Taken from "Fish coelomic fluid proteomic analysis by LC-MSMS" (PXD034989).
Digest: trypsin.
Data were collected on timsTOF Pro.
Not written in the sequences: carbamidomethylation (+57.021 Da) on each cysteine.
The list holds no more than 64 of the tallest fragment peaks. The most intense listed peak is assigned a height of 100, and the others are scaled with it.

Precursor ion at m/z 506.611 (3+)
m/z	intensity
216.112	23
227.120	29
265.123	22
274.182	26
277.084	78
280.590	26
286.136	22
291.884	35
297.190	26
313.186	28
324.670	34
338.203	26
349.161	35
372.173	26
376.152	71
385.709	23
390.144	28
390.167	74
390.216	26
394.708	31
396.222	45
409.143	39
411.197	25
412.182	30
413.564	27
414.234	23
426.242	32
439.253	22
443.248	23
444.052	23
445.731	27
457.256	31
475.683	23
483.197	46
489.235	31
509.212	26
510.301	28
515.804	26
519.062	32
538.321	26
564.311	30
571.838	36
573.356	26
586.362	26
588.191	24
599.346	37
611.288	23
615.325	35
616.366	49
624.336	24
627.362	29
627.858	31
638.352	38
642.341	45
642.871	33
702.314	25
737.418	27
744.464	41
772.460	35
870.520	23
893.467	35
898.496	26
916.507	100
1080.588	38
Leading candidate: VM(ox)ELLGDKIDLQK
Chance of being right: 90%
Modified residues: oxidation on M2 | Elemental formula: C66H116N16O22S | Theoretical neutral mass: 1516.8171 Da | Intensity explained: 27% | Cleavages seen: 5 of 12 | Protein: Apolipoprotein M (LOC106571128, A0A1S3M8M8) | Precursor neutral mass: 1516.811 Da
Identified fragments: 616.366: y(5) | 744.464: y(6) | 916.507: y(8) | 571.838: y(10)²⁺ | 376.152: b(3) | 489.235: b(4) | 599.346: y(5)-NH3 | 898.496: y(8)-H2O | 627.362: y(11)-H2O²⁺ | 627.858: y(11)-NH3²⁺ | 538.321: b(5)-CH4SO | 390.167: int M(ox)EL | 414.234: int LGDK